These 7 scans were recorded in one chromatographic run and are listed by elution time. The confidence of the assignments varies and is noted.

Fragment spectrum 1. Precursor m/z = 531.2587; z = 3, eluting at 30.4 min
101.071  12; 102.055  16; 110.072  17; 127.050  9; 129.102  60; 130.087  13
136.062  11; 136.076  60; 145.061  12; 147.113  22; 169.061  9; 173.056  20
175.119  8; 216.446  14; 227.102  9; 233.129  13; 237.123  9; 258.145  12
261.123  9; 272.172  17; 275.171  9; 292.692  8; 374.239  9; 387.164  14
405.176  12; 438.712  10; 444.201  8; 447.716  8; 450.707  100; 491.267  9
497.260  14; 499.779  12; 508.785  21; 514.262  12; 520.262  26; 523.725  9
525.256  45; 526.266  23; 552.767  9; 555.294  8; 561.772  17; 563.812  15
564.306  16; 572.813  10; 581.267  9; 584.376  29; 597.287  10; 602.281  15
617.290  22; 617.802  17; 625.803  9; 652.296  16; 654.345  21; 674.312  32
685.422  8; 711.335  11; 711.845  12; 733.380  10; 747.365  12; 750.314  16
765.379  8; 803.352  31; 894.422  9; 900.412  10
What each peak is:
m/z 147.113: y1
m/z 520.262: y4
m/z 750.314: y6
m/z 617.802: y10(2+)
m/z 129.102: y1-H2O
m/z 130.087: y1-NH3
m/z 597.287: b5-H2O
m/z 102.055: a1
m/z 525.256: p-H2O(3+)
Proposed peptide: EEVKEVKN[Deamidated]DVNC[Carbamidomethyl]K
How sure: low
Other candidates: EEVKEVKNDVN[Deamidated]C[Carbamidomethyl]K (very low)
The site of the modification is ambiguous.
Observed mass: 1590.754 Da

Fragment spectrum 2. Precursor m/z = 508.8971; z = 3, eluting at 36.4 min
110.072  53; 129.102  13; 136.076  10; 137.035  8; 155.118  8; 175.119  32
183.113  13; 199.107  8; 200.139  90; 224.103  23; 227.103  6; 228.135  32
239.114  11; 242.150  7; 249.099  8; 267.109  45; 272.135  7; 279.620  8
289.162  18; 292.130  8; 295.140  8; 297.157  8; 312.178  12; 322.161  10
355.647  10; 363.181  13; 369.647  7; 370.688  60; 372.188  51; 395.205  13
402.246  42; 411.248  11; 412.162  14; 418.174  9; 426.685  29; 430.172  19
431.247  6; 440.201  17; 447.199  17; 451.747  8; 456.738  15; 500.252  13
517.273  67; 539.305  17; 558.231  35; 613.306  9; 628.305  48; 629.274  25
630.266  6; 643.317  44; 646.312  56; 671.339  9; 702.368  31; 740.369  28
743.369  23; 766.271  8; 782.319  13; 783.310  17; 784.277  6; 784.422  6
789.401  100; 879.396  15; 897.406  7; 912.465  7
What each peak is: -
Proposed peptide: none found
Observed mass: 1523.669 Da

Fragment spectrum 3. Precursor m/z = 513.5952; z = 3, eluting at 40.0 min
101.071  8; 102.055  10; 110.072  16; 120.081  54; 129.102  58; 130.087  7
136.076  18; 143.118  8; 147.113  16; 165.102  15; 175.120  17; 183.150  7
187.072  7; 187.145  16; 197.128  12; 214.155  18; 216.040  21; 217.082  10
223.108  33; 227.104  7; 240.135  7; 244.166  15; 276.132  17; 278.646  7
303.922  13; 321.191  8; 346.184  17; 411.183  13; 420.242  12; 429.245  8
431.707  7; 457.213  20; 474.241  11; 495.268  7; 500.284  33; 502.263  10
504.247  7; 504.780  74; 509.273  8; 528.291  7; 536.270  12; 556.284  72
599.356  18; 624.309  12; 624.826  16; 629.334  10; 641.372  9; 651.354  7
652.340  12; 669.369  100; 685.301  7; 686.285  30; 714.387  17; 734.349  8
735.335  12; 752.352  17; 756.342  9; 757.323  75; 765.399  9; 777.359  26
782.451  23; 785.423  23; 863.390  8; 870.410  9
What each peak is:
m/z 175.120: y1
m/z 346.184: y3
m/z 474.241: y4
m/z 686.285: y6
m/z 757.323: y7
m/z 870.410: y8
m/z 556.284: b5
m/z 278.646: b5(2+)
m/z 669.369: b6
m/z 782.451: b7
m/z 457.213: y4-NH3
m/z 651.354: b6-H2O
m/z 652.340: b6-NH3
m/z 528.291: a5
m/z 641.372: a6
m/z 101.071: imm Q
m/z 102.055: imm E
Proposed peptide: NGRVEIIAN[Ammonia-loss]DQGNR
How sure: moderate
Other candidates: NGRVEIIANDQ[Ammonia-loss]GNR (very low)
The site of the modification is ambiguous.
Observed mass: 1537.764 Da

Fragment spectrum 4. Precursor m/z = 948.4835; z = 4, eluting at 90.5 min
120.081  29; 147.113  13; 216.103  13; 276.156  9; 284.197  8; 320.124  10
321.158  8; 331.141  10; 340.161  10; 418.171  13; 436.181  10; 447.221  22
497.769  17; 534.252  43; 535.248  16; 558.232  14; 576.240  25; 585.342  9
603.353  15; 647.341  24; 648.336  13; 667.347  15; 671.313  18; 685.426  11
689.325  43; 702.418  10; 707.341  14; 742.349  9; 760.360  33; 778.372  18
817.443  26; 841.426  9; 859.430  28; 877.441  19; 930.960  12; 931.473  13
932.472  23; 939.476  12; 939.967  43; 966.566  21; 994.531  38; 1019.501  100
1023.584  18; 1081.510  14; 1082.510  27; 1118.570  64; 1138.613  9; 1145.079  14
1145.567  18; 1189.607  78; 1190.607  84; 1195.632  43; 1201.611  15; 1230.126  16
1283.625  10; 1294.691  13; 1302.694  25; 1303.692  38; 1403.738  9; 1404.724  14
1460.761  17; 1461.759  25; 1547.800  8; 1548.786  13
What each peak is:
m/z 147.113: y1
m/z 436.181: b5
m/z 707.341: b8
m/z 778.372: b9
m/z 877.441: b10
m/z 939.476: b20(2+)
m/z 1403.738: y12-H2O
m/z 1404.724: y12-NH3
m/z 331.141: b4-H2O
m/z 418.171: b5-H2O
m/z 576.240: b7-H2O
m/z 689.325: b8-H2O
m/z 760.360: b9-H2O
m/z 859.430: b10-H2O
m/z 930.960: b20-NH3(2+)
m/z 284.197: internal-LAV
m/z 120.081: imm F
Proposed peptide: GGSFSGTLAVSDGLLSGNEKITM[Oxidation]QNLNDRLASYLDK with an M+3 precursor
How sure: low
Other candidates: none close
Observed mass: 3789.905 Da (M+3 peak)

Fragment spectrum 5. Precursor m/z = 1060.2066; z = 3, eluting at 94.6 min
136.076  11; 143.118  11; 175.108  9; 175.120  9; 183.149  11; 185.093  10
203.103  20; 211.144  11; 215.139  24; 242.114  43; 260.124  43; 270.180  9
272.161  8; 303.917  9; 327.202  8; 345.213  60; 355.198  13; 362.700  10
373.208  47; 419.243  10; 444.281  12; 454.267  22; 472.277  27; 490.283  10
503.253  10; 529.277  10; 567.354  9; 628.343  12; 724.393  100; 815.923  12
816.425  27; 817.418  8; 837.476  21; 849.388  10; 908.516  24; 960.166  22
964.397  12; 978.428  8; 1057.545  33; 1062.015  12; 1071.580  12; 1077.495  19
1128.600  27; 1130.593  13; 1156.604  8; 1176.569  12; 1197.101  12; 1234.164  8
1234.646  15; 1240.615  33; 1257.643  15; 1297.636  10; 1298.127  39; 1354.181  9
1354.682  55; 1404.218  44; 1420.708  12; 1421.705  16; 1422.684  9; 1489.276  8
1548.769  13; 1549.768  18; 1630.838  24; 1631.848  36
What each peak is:
m/z 175.120: y1
m/z 419.243: y3
m/z 490.283: y4
m/z 724.393: y6
m/z 362.700: y6(2+)
m/z 837.476: y7
m/z 908.516: y8
m/z 1071.580: y9
m/z 1128.600: y10
m/z 1257.643: y11
m/z 1420.708: y12
m/z 1630.838: y14
m/z 815.923: y14(2+)
m/z 1297.636: y24(2+)
m/z 1354.181: y25(2+)
m/z 203.103: b2
m/z 260.124: b3
m/z 373.208: b4
m/z 472.277: b5
m/z 1548.769: b16
m/z 1240.615: y11-NH3
m/z 185.093: b2-H2O
m/z 242.114: b3-H2O
m/z 355.198: b4-H2O
m/z 454.267: b5-H2O
m/z 567.354: b6-H2O
m/z 175.108: a2
m/z 345.213: a4
m/z 444.281: a5
m/z 183.149: internal-PI-CO
m/z 211.144: internal-PI
m/z 270.180: internal-GIV
m/z 272.161: internal-TGI
m/z 503.253: internal-PIYE
m/z 136.076: imm Y
m/z 1421.705: y12 iso1
m/z 1549.768: b16 iso1
m/z 1631.848: y14 iso1
Proposed peptide: TTGIVLDSGDGVT[Dehydrated]HNVPIYEGYALPHAIMR
How sure: very low
Other candidates: TTGIVLDSGD[Dehydrated]GVTHNVPIYEGYALPHAIMR (very low); TTGIVLD[Dehydrated]SGDGVTHNVPIYEGYALPHAIMR (very low); TTGIVLDS[Dehydrated]GDGVTHNVPIYEGYALPHAIMR (very low)
The site of the modification is ambiguous.
Observed mass: 3177.598 Da

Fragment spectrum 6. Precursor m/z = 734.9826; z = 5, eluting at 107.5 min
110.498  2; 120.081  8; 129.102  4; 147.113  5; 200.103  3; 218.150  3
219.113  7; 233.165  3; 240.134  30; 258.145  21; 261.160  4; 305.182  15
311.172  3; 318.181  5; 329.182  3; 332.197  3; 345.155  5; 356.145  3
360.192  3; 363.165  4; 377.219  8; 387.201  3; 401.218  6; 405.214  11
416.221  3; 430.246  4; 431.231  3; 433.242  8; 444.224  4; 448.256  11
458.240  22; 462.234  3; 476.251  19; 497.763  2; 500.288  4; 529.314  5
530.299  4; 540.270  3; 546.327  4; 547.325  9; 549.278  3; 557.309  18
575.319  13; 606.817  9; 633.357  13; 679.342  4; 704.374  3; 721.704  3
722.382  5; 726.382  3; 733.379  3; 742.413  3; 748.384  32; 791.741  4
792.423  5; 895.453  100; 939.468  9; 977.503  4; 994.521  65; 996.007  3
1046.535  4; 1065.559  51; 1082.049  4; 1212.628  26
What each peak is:
m/z 147.113: y1
m/z 679.342: y6
m/z 792.423: y7
m/z 939.468: y18(2+)
m/z 996.007: y19(2+)
m/z 1046.535: y20(2+)
m/z 1082.049: y21(2+)
m/z 721.704: y21(3+)
m/z 742.413: b7
m/z 549.278: b10(2+)
m/z 1065.559: b31(3+)
m/z 129.102: y1-H2O
m/z 476.251: b9-NH3(2+)
m/z 540.270: b10-H2O(2+)
Proposed peptide: QSKPVTTPEEIAQVATISAN[Deamidated]GDKDIGNIISDAMKK
How sure: moderate
Other candidates: QSKPVTTPEEIAQVATISANGDKDIGN[Deamidated]IISDAMKK (very low)
The site of the modification is ambiguous.
Source protein: 60 kDa heat shock protein, mitochondrial (Hspd1, P63038)
Location: 158-192
Organism: Mus musculus
Observed mass: 3669.877 Da

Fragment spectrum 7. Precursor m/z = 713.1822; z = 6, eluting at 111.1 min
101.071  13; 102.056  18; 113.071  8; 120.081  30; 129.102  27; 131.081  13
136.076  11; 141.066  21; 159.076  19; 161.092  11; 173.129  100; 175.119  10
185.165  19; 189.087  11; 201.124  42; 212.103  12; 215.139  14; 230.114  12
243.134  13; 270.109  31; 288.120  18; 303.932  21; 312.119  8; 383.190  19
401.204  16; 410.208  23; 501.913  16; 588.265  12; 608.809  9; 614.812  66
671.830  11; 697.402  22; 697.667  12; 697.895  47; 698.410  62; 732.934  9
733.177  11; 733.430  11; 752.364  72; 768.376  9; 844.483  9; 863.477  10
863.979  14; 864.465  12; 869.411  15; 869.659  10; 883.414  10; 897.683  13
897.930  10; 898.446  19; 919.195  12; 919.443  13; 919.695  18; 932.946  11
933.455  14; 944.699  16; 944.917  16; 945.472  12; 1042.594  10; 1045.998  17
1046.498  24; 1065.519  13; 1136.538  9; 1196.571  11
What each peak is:
m/z 1065.519: y9
m/z 752.364: y13(2+)
m/z 501.913: y13(3+)
m/z 883.414: y15(2+)
m/z 932.946: y16(2+)
m/z 1045.998: y18(2+)
m/z 697.667: y18(3+)
m/z 159.076: b2
m/z 288.120: b3
m/z 401.204: b4
m/z 129.102: y1-H2O
m/z 410.208: y7-H2O(2+)
m/z 141.066: b2-H2O
m/z 270.109: b3-H2O
m/z 383.190: b4-H2O
m/z 131.081: a2
m/z 588.265: internal-PEVFD
m/z 102.056: imm E
m/z 120.081: imm F
m/z 933.455: y16(2+) iso1
m/z 1046.498: y18(2+) iso1
Proposed peptide: GTELVTSLTSVLHDDKEFPNPEVFDPGHFLDEN[Deamidated]GNFKK
How sure: low
Other candidates: GTELVTSLTSVLHDDKEFPNPEVFDPGHFLDENGN[Deamidated]FKK (very low)
The site of the modification is ambiguous.
Observed mass: 4273.050 Da

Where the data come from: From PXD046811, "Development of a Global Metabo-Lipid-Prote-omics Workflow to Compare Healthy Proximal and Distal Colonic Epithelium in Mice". Biological source: Mus musculus. Experimental condition: genotype: wild type; health: healthy. Protease: trypsin. Peptides were fragmented with HCD and the spectra were recorded on Q Exactive HF-X.